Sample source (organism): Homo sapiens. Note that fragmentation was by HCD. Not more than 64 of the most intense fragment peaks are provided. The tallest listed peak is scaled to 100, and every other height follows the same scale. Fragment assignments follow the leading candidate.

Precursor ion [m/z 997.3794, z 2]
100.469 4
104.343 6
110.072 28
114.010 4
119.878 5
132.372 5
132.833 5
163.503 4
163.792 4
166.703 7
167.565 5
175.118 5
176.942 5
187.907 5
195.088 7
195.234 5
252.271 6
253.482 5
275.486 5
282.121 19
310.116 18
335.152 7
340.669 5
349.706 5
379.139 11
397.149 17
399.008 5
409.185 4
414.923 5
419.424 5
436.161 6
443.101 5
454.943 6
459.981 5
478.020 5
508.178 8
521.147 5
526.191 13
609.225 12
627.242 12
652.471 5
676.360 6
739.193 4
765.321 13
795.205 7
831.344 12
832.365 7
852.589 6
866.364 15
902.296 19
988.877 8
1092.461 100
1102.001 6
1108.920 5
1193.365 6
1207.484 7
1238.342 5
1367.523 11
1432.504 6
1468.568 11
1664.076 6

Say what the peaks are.
110.07 -> H immonium | 175.12 -> y1 | 195.09 -> int(GH) | 282.12 -> a3 | 310.12 -> b3 | 335.15 -> y2 | 379.14 -> b4-18 | 397.15 -> b4 | 508.18 -> b5-18 | 526.19 -> b5 | 609.23 -> y4 | 627.24 -> b6 | 765.32 -> y6 | 866.36 -> y7 | 902.30 -> b8 | 988.88 -> prec-17^2+ | 1092.46 -> y9 | 1207.48 -> y10 | 1367.52 -> y11 | 1468.57 -> y12

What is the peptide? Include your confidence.
N[Deamidated]GHSETC[Carbamidomethyl]DPETGVC[Carbamidomethyl]NC[Carbamidomethyl]R (prob. 99%)